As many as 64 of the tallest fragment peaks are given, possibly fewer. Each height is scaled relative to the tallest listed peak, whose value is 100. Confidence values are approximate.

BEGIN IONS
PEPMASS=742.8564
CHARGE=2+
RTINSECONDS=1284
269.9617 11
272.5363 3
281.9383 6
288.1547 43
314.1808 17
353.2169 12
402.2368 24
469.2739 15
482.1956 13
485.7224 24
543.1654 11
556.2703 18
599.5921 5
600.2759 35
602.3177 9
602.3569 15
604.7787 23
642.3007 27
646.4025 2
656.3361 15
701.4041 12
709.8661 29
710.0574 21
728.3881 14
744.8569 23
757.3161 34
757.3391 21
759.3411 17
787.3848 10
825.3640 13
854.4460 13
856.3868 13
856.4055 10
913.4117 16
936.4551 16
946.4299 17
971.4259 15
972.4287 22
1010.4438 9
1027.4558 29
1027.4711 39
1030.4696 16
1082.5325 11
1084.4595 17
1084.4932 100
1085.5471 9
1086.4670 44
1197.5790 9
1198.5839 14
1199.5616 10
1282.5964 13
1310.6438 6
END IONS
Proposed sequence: SSLLGGGGVDGC[Carbamidomethyl]IHR
Posterior probability: 99%
Modified residues: carbamidomethylation on C12
Elemental formula: C60H101N21O21S
Monoisotopic mass: 1483.7202 Da
Precursor mass error: -14.7 ppm
Precursor neutral mass: 1483.698 Da
Order not shown by the fragments: D10-R15
Fragment matches: 288.15: b_3, 485.72: y_9(2+), 728.39: b_9, 757.34: y_6, 856.41: y_7, 1010.44: y_10-NH3, 1027.47: y_10, 1084.49: y_11, 1197.58: y_12, 1310.64: y_13

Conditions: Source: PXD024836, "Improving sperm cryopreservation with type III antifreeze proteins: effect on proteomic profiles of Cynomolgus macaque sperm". Sample details: organism: Macaca fascicularis; material: sperm. Proteins were digested with trypsin. Instrument | timsTOF Pro.